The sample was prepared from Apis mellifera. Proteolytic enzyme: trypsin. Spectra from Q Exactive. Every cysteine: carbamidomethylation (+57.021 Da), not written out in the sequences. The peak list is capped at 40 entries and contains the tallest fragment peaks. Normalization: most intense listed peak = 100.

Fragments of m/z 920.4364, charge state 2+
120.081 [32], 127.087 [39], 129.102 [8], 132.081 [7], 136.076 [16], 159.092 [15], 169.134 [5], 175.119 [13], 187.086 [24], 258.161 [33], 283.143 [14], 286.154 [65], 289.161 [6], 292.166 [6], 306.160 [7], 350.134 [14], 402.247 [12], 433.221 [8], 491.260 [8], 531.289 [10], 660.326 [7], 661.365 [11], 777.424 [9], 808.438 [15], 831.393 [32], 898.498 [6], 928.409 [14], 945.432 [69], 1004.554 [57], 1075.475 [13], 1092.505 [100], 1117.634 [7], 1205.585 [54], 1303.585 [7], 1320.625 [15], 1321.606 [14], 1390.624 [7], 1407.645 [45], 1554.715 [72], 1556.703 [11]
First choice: VWFSDLFNGNEELNR - 99%
Modified residues: none; Elemental formula: C83H118N22O26; Backbone bonds with an ion: 12 of 14; Measured neutral mass: 1838.858 Da; Stretches of unproven order: V1-W2, G9-N10
What each peak is:
* 175.12 = y1
* 289.16 = y2
* 402.25 = y3
* 531.29 = y4
* 660.33 = y5
* 831.39 = y7
* 945.43 = y8
* 1092.51 = y9
* 1205.59 = y10
* 1320.63 = y11
* 1407.65 = y12
* 1554.72 = y13
* 286.15 = b2
* 433.22 = b3
* 928.41 = y8-NH3
* 1075.48 = y9-NH3
* 1303.59 = y11-NH3
* 1390.62 = y12-NH3
* 258.16 = a2
* 350.13 = int FSD
* 120.08 = F immonium
* 159.09 = W immonium